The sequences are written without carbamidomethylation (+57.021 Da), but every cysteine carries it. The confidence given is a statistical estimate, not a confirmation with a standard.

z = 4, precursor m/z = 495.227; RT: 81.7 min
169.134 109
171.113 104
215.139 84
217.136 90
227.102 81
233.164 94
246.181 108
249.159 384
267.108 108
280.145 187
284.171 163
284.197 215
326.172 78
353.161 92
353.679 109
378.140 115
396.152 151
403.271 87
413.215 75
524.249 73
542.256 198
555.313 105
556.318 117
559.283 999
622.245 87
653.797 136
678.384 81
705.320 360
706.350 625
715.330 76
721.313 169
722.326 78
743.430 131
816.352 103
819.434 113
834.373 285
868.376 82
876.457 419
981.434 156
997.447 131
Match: YLEEHPEVFEYEEHK (prob. 99%)
Elemental formula: C91H124N20O30
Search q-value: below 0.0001
Protein match: Pyruvate carboxylase n-terminal domain (pycB, O67483)
Residues: 439-453
Taxon: Aquifex aeolicus
Neutral mass: 1976.879 Da
Residues the ladder does not order: Y1-E4, P6-V8, H14-K15
Interpreted peaks: a2 249.159; y2 284.171; int(PEV) 326.172; y5++ 353.161; int(EEH-H2O) 378.140; int(EEH) 396.152; y3 413.215; y4-H2O 524.249; y4 542.256; y10++ 653.797; y5 705.320; y11++ 722.326; y6-H2O 816.352; y6 834.373; y7 981.434; b8 997.447

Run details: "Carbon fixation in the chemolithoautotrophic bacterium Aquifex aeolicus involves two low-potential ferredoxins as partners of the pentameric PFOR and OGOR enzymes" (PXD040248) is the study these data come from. Species of origin: Aquifex aeolicus. The sample: strain: VF5; material: cells; medium: SME mineral medium with thiosulfate under H2/CO2; time: late exponential phase; extract: total protein extract (5% SDS), S-Trap digestion. Peptides were produced with trypsin as the protease. Mass spectrometer: Q Exactive. Fragmentation method: HCD.